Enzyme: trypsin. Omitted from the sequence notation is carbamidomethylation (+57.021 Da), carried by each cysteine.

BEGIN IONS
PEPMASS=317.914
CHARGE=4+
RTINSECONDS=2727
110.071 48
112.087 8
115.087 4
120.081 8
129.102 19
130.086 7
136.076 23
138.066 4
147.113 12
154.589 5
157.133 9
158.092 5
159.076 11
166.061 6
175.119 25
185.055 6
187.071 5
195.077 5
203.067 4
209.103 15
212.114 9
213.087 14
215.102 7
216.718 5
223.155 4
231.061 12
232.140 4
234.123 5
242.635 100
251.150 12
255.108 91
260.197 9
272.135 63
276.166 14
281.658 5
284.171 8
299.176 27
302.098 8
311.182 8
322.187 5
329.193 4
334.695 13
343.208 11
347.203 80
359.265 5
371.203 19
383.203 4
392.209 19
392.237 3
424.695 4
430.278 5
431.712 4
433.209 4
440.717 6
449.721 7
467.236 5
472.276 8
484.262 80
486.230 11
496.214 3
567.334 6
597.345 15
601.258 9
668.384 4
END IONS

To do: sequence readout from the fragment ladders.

Precursor at m/z 317.914 and 4+, hence neutral mass 1267.627 Da.

y-ion ladder, read starting at the C-terminus, from H2O plus a proton (19.018):
y1 175.119: +156.101 = R
y2 276.166: +101.047 = T
y3 347.203: +71.037 = A
y4 484.262: +137.059 = H
y5 597.345: +113.083 = L/I
y6 668.384: +71.039 = A
Going from the last y ion to the whole peptide (MH+): 600.25 = residues not identified by this step

b ions read from the N-terminal end; the starting point is a proton (1.007):
b2 272.135: +271.128 = a gap (could be D + R, in either order)
b3 371.203: +99.068 = V
b4 486.230: +115.027 = D
b5 601.258: +115.028 = D

That gives (271.128 Da)VDDALHATR; these steps do not settle the rest. I and L are not distinguished.

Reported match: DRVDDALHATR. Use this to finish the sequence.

- DR: calculated 271.128, observed 271.128
Total: 1267.627 Da calculated, 1267.627 Da from the precursor.

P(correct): 99%
Marked peaks:
| m/z | ion |
|---|---|
| 175.12 | y1 |
| 276.17 | y2 |
| 347.20 | y3 |
| 484.26 | y4 |
| 242.64 | y4²⁺ |
| 597.35 | y5 |
| 299.18 | y5²⁺ |
| 668.38 | y6 |
| 334.70 | y6²⁺ |
| 392.21 | y7²⁺ |
| 449.72 | y8²⁺ |
| 272.14 | b2 |
| 371.20 | b3 |
| 486.23 | b4 |
| 601.26 | b5 |
| 158.09 | y1-NH3 |
| 329.19 | y3-H2O |
| 467.24 | y4-NH3 |
| 234.12 | y4-NH3²⁺ |
| 383.20 | y7-H2O²⁺ |
| 440.72 | y8-H2O²⁺ |
| 255.11 | b2-NH3 |
| 343.21 | a3 |
| 159.08 | int(DA-CO) |
| 187.07 | int(DA) |
| 203.07 | int(DD-CO) |
| 209.10 | int(HA) |
| 215.10 | int(VD) |
| 223.16 | int(LH-CO) |
| 231.06 | int(DD) |
| 251.15 | int(LH) |
| 302.10 | int(DDA) |
| 322.19 | int(ALH) |
| 110.07 | Imm-H |
| 112.09 | Imm-R-NH3 |